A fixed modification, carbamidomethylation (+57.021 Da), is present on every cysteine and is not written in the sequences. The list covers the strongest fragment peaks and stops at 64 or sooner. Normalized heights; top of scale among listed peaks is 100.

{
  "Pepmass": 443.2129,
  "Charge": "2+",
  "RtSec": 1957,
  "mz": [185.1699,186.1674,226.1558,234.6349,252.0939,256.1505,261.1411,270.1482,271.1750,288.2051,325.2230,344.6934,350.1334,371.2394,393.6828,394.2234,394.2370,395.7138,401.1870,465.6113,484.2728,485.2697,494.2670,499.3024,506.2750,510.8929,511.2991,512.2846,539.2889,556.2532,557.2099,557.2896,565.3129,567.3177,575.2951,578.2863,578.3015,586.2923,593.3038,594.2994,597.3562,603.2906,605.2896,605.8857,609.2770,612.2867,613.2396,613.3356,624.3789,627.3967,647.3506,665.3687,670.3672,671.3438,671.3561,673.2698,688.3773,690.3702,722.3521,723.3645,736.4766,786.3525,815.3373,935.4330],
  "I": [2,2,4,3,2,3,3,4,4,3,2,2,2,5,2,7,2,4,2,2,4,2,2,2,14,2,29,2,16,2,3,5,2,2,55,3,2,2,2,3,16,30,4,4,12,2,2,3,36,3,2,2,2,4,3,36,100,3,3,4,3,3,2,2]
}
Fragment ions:
y2-17	271.1750
y2	288.2051
y6-98^2+	344.6934
y3-64	371.2394
y6^2+	393.6828
parent-98^2+	394.2234
y4	506.2750
y5-98	575.2951
y5-64	609.2770
b6-98	613.3356
y5	673.2698
y6-98	688.3773
y6	786.3525
Peptide matches: {"VLS(ph)AM(ox)IR": 0.99}
Modified residues: phosphorylation on S3 and oxidation on M5; Formula: C34H65N10O13PS; Monoisotopic mass: 884.4191 Da; Error: -8.8 ppm; From protein: 5-hydroxymethyl-dUMP N-hydrolase (DNPH1, O43598); Position in protein: 126-132

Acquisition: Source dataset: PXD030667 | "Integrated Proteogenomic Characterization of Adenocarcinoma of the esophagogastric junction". The sample is from Homo sapiens. The protease here was trypsin. MS instrument: autoflex.